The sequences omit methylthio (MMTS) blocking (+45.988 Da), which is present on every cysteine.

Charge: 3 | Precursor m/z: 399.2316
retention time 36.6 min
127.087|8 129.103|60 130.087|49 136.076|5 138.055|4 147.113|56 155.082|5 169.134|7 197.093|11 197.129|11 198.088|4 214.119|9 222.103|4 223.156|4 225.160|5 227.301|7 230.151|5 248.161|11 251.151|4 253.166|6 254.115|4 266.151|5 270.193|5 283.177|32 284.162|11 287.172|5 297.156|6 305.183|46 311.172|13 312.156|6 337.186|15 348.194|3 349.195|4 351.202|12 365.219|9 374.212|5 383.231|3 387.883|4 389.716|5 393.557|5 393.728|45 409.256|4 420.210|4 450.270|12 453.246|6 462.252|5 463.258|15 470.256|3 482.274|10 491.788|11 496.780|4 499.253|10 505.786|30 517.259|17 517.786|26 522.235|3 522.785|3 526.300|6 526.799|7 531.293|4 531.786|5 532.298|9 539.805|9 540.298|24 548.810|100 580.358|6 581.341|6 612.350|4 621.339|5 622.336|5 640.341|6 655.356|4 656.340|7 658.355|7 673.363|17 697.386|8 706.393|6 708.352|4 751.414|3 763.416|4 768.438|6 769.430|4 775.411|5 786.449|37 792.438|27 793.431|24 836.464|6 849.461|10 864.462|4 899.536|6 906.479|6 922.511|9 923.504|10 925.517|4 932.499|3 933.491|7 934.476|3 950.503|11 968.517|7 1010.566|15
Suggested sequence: VNT(-h2o)LIRPDGTK
How sure: 90%
Runners-up: none
Modifications: dehydration on T3 | Chemical formula: C52H90N16O16 | Matched intensity: 56% | Cleavages seen: 10 of 10 | Order not shown by the fragments: none
Annotated peaks:
548.81: y10 2+
129.10: y1-H2O
147.11: y1
130.09: y1-NH3
305.18: y3
393.73: y7 2+
786.45: y7
540.30: y10-NH3 2+
673.36: y6
517.26: y5
337.19: y6 2+
311.17: internal NT(-h2o)L
450.27: y8 2+
491.79: y9 2+
197.13: internal T(-h2o)L
197.09: b2-NH3
248.16: y2
482.27: internal IRPD
499.25: y5-H2O
214.12: b2
539.81: y10-H2O 2+
656.34: y6-NH3
169.13: internal T(-h2o)L-CO
768.44: y7-H2O
899.54: y8
297.16: b3
270.19: internal IR
393.56: p-NH3 3+
287.17: y3-H2O
230.15: y2-H2O
769.43: y7-NH3
198.09: internal NT(-h2o)
420.21: y4
655.36: y6-H2O

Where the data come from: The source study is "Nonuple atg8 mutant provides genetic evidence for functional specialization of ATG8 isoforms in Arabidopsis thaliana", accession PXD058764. The sample was prepared from Arabidopsis thaliana. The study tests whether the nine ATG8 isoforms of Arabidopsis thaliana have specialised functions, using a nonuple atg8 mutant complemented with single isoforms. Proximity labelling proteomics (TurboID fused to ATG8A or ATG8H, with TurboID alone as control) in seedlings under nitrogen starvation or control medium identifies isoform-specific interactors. The sample: strain: Col-0; material: seedlings, 7-day-old; extract: streptavidin pull-down of biotinylated proteins, on-bead trypsin digest. Digestion was done with trypsin. Instrument: Orbitrap Exploris 480 (fragmentation by HCD).